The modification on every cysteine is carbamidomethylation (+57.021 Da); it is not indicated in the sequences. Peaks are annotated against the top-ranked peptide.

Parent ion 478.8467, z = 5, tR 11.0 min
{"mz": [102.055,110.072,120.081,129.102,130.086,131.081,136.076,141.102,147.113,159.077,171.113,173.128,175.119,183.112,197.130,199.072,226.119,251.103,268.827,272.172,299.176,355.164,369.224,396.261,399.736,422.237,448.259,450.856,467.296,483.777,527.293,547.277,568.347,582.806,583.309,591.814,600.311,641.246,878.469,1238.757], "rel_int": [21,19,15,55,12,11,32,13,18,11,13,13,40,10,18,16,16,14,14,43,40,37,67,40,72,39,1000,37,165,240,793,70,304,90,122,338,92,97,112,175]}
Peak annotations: 175.119 -> y1, 272.172 -> y2, 369.224 -> y3, 399.736 -> y7^2+, 448.259 -> y8^2+, 299.176 -> y8^3+, 483.777 -> y9^2+, 527.293 -> y10^2+, 591.814 -> y11^2+, 396.261 -> b4, 467.296 -> b5, 568.347 -> b6, 582.806 -> y11-H2O^2+, 131.081 -> int(SA-CO), 159.077 -> int(SA), 171.113 -> int(VA), 197.130 -> int(PV), 226.119 -> int(PAG), 355.164 -> int(PAGE), 102.055 -> imm E, 583.309 -> y11-H2O^2+ isotope
Best hit: KPVAATPAGENGDESAPTTARPPR (very high, 99%)
Calculated monoisotopic mass: 2389.1986 Da
Error: -0.6 ppm
Protein match: Hyaluronan/mRNA-binding protein domain-containing protein (PPAR00522_LOCUS22063, A0A7S0YTE5)
Location: 90-113
Measured neutral mass: 2389.197 Da

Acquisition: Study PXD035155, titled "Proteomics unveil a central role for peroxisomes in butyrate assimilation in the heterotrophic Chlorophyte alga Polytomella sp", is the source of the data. Taxon: Polytomella sp. SAG 198.80. Sample details: strain: SAG 198.80; material: cells; medium: HBP medium with butyrate (1 gC/L); time: exponential growth phase. The digestion used trypsin. MS used: Q Exactive HF.